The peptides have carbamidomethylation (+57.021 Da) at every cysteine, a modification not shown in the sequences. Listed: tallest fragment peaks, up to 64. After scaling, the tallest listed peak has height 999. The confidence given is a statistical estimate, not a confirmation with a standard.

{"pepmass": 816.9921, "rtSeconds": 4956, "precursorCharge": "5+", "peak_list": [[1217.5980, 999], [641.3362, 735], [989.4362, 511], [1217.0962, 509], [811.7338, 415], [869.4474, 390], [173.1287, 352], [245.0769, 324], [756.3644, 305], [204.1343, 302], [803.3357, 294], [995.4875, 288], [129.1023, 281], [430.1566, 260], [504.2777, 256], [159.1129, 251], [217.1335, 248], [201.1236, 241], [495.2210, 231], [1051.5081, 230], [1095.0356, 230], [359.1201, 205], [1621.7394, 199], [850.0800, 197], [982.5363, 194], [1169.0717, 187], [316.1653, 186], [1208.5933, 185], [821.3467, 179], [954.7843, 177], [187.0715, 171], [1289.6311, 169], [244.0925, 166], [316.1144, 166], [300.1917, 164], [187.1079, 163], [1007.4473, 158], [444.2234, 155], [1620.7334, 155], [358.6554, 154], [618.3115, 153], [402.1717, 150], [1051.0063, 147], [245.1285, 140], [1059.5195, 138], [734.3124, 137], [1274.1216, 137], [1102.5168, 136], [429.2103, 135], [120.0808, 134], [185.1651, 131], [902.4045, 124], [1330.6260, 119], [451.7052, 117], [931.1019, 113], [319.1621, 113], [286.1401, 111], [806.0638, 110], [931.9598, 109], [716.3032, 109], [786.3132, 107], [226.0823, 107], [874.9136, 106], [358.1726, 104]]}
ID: VSNGAGTM[Oxidation]SVSLVADENPFAQGALKSEDCFILDHGKDGK, 99%
Chemical formula: C173H274N48O62S2 | Precursor mass error: +0.9 ppm | Matched intensity: 88% | From protein: Gelsolin (GSN, P06396) | Measured neutral mass: 4079.924 Da | Residues the ladder does not order: V1-S2, N3-G4, G6-M8, V10-S11, L12-V13, D15-E16, P18-F19, G22-L24, S26-D28, C29-F30, G35-K36, G38-K39
Ion assignments: F immonium 120.0808, y1-H2O 129.1023, a2 159.1129, internal-SL-CO 173.1287, internal-AD 187.0715, b2 187.1079, internal-SL 201.1236, y2 204.1343, internal-PF-CO 217.1335, internal-EN-H2O 226.0823, internal-EN 244.0925, internal-DE 245.0769, internal-PF 245.1285, internal-VAD 286.1401, internal-VSL 300.1917, internal-ADE 316.1144, internal-PFA 316.1653, y3 319.1621, b4 358.1726, internal-DEN 359.1201, b5 429.2103, internal-ADEN 430.1566, internal-PFAQ 444.2234, y5 504.2777, y6 641.3362, b8-H2O 716.3032, b8 734.3124, y7 756.3644, b9-H2O 803.3357, y22^3 811.7338, b9 821.3467, y8 869.4474, y15^2 874.9136, b10-H2O 902.4045, y25^3 931.1019, y26^3 954.7843, y9 982.5363, b11-H2O 989.4362, y18^2 995.4875, b11 1007.4473, y19-NH3^2 1051.0063, y19-NH3^2+i 1051.5081, y19^2 1059.5195, y20^2 1095.0356, b12-H2O 1102.5168, y22-NH3^2 1208.5933, y22^2 1217.0962, y22^2+i 1217.5980, y23^2 1274.1216, y11 1289.6311, b27-NH3^2 1330.6260, y14 1620.7334, y14+i 1621.7394

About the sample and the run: The sample comes from Homo sapiens. Experimental condition: clinical group: histologically normal; time: fetal; material: heart; extract: basic reversed-phase peptide fractionation; method: basic reversed-phase fractionation, LTQ Orbitrap Elite; fraction: 09. The digest was prepared with trypsin. Fragmentation = HCD.